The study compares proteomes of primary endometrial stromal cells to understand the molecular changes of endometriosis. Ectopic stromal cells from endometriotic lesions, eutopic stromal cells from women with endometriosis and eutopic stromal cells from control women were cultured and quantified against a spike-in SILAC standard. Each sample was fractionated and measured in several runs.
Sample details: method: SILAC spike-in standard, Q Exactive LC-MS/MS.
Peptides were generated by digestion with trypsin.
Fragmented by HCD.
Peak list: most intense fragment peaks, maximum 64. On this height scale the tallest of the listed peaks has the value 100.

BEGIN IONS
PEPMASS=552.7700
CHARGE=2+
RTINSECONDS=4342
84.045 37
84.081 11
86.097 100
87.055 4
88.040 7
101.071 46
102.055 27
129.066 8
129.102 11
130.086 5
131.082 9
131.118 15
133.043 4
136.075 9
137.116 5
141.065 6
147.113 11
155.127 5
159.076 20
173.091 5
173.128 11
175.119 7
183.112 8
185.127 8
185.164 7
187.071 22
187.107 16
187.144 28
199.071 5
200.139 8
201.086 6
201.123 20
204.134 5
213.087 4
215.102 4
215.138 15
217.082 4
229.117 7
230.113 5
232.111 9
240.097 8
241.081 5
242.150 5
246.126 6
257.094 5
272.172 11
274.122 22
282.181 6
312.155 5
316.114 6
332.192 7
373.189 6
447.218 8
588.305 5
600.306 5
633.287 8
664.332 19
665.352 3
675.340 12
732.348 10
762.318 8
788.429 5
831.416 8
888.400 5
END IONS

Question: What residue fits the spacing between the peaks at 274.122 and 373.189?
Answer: The match is valine (V): gap 99.067, residue mass 99.068.

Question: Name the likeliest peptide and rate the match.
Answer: {"IC[+57.0215]VVGEN[+0.9840]GAGK": "very high, 99%"}

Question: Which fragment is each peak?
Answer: imm L/I = 86.097, imm E-18 = 84.045, imm E = 102.055, b2 = 274.122, y2-17 = 187.107, y1 = 147.113, y1-18 = 129.102, imm K-17 = 84.081, y8 = 732.348, y7 = 633.287, y9 = 831.416, y5 = 447.218, y4 = 332.192, a2 = 246.126, b3 = 373.189, y2 = 204.134, y1-17 = 130.086, imm C(cam) = 133.043

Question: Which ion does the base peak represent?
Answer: You are looking at imm L/I at m/z 86.097, which corresponds to the immonium ion of leucine or isoleucine.

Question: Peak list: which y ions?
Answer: y1, y2, y4, y5, y7, y8 and y9.

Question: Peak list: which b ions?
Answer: b2 and b3.